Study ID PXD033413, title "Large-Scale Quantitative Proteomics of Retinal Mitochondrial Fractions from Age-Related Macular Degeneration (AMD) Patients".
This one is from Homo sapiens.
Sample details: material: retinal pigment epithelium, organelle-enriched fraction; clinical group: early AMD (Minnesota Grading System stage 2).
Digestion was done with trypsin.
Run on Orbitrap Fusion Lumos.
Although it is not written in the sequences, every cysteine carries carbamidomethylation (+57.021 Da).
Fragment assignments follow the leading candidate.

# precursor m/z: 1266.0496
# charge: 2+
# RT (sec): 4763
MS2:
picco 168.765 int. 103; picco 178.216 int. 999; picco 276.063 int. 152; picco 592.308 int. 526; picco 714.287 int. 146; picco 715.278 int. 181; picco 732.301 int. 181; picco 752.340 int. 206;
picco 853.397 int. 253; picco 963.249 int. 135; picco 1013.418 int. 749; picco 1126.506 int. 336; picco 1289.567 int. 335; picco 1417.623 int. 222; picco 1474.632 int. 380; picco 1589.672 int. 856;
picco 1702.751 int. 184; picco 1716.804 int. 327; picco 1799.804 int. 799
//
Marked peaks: [(276.063, "internal-CD"), (592.308, "y5+"), (714.287, "b7-H2O+"), (715.278, "b7-NH3+"), (732.301, "b7+"), (752.340, "y6+"), (853.397, "y7+"), (1013.418, "y8+"), (1126.506, "y9+"), (1289.567, "y10+"), (1417.623, "y11+"), (1474.632, "y12+"), (1589.672, "y13+"), (1702.751, "y14+"), (1799.804, "y15+")]
Best candidate: GALCDTNPLN(+0.98)GQYICTCPQGYK
Est. probability: 0.98
PTMs: deamidation on N10; Formula: C106H163N29O37S3; Calculated mass: 2530.0927 Da; Precursor mass error: -3.2 ppm; Intensity explained: 78%; Bond coverage: 11 of 21; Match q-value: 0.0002; Protein match: Neurogenic locus notch homolog protein 2 (NOTCH2, Q04721); Species: Homo sapiens; Precursor neutral mass: 2530.085 Da; Residues the ladder does not order: G1-N7, P18-K22